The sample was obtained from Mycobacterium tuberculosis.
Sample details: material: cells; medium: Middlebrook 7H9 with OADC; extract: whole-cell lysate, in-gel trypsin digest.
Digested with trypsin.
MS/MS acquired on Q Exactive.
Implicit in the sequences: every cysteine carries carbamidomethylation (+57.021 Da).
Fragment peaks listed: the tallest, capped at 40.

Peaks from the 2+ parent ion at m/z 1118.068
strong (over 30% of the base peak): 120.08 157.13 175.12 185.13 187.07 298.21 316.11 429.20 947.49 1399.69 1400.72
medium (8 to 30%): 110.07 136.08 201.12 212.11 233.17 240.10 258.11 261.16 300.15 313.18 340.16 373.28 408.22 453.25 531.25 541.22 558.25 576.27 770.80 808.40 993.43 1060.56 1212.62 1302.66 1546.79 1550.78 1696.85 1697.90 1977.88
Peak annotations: 947.49 -> y8, 1060.56 -> y9, 1302.66 -> y12, 1399.69 -> y13, 1546.79 -> y14, 261.16 -> b2, 576.27 -> b5, 558.25 -> b5-H2O, 1696.85 -> b16-NH3, 233.17 -> a2, 300.15 -> int IGE, 316.11 -> int GEE, 340.16 -> int PGGQ, 541.22 -> int PAQED, 120.08 -> Imm-F
Sequence: FIGEEIFPGGQLPAQEDIFK (90%)
Mods: none | Calculated monoisotopic mass: 2234.1259 Da | Bond coverage: 7 of 19 | Protein match: S-adenosylmethionine-dependent methyltransferase UmaA (umaA, Q6MX39) | Position in protein: 193-212 | Protein's organism: Mycobacterium tuberculosis | Measured neutral mass: 2234.121 Da | Residues the ladder does not order: F1-I2, G3-E5, G9-Q11, P13-K20